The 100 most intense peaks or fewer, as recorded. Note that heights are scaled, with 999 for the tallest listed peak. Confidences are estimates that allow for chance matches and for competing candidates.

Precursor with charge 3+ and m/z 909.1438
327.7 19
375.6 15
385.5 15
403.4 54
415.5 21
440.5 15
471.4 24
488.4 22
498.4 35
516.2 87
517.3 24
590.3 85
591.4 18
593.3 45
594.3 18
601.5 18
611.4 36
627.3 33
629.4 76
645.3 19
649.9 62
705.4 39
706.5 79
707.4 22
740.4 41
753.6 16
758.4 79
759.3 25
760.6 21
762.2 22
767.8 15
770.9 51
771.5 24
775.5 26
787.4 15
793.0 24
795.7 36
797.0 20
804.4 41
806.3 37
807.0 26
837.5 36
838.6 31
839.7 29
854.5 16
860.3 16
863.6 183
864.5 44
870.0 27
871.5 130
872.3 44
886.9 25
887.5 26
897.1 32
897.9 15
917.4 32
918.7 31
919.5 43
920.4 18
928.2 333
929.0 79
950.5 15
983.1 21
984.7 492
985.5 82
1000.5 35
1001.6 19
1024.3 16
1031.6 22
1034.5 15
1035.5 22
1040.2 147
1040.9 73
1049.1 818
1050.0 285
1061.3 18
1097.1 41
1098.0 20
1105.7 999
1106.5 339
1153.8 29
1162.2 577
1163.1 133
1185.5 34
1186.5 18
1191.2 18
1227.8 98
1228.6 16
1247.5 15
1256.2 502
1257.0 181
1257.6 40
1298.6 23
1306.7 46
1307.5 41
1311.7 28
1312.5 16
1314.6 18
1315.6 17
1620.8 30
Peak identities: b5 at 516.2, b5 M+1 at 517.3, y5 at 590.3, y5 M+1 at 591.4, b6-H2O at 611.4, b6 at 629.4, y12^2 at 706.5, b7-H2O at 740.4, b7 at 758.4, b7 M+1 at 759.3, y7 at 804.4, y15^2 at 863.6, b8 at 871.5, b8 M+1 at 872.3, y8 at 917.4, y16^2 at 928.2, y17^2 at 984.7, b9 at 1000.5, b9 M+1 at 1001.6, y9-NH3 at 1031.6, y18-H2O^2 at 1040.2, y18^2 at 1049.1, y19^2 at 1105.7, y20^2 at 1162.2, y21^2 at 1227.8, y22^2 at 1256.2, y11 at 1298.6, y23^2 at 1306.7, b12 at 1314.6, b12 M+1 at 1315.6
Sequences that fit:
* ITGMLLEIENAELLHMLVDNESLK 0.99
Modified residues: none
Chemical formula: C119H201N29O39S2
Precursor mass error: +0.7 ppm
Backbone bonds with an ion: 14 of 23
Stretches of unproven order: N10-E12, L14-M16, V18-D19, N20-K24

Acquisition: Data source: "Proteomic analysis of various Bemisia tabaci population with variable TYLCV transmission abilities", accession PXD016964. The specimen is from Bemisia tabaci. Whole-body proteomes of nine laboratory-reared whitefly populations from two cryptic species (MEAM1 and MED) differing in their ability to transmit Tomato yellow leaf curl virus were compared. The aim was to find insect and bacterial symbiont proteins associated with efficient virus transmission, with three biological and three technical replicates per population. Sample details: material: whole adult insects; medium: cotton seedlings. Protein cleavage by trypsin. Mass spectrometer used: LTQ Orbitrap Velos. MS2 resolution: low (0.5 m/z tolerance).